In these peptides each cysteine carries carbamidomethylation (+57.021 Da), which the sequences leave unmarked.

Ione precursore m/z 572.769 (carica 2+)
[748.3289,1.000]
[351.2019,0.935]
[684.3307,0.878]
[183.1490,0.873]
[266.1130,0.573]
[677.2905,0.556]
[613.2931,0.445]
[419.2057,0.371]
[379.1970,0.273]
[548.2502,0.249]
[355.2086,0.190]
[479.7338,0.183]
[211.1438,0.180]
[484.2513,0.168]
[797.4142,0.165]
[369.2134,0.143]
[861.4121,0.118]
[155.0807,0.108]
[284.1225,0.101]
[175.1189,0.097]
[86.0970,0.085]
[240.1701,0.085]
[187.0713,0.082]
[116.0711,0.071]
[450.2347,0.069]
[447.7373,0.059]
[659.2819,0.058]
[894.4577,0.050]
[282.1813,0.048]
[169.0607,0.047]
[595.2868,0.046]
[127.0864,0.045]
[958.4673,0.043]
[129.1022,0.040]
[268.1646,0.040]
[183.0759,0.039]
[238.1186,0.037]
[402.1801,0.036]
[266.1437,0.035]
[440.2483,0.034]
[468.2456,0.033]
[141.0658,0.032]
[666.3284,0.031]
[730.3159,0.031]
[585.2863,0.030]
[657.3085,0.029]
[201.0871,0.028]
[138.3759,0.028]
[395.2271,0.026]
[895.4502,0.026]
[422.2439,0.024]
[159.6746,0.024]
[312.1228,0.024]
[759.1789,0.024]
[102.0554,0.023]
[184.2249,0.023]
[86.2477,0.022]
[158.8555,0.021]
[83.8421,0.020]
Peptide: EGPIAEEPM[+15.9949]R [0.99]
Modified residues: oxidation on M9
Calculated mass: 1143.5230 Da
Bond coverage: 7 of 9
Order not fixed by the main ion series: E1-G2, P8-M9
Annotation: 175.12 y1, 419.21 y3, 548.25 y4, 677.29 y5, 748.33 y6, 861.41 y7, 958.47 y8, 479.73 y8++, 187.07 b2, 284.12 b3, 468.25 b5, 355.21 y3-CH4SO, 402.18 y3-NH3, 484.25 y4-CH4SO, 613.29 y5-CH4SO, 659.28 y5-H2O, 684.33 y6-CH4SO, 730.32 y6-H2O, 797.41 y7-CH4SO, 447.74 y8-CH4SO++, 169.06 b2-H2O, 266.11 b3-H2O, 379.20 b4-H2O, 450.23 b5-H2O, 102.06 a1, 440.25 a5, 127.09 internal GP-CO, 155.08 internal GP, 183.08 internal AE-H2O, 183.15 internal PI-CO, 201.09 internal AE, 211.14 internal PI, 268.16 internal GPI, 282.18 internal PIA, 86.10 immonium L/I

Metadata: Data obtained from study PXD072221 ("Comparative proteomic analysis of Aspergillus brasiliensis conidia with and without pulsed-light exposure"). Derived from Aspergillus brasiliensis CBS 101740. Experimental condition: strain: CBS 101740; material: conidia; treatment: pulsed light; dose: 1.24 J/cm2. The protease here was trypsin. Instrument: Q Exactive HF.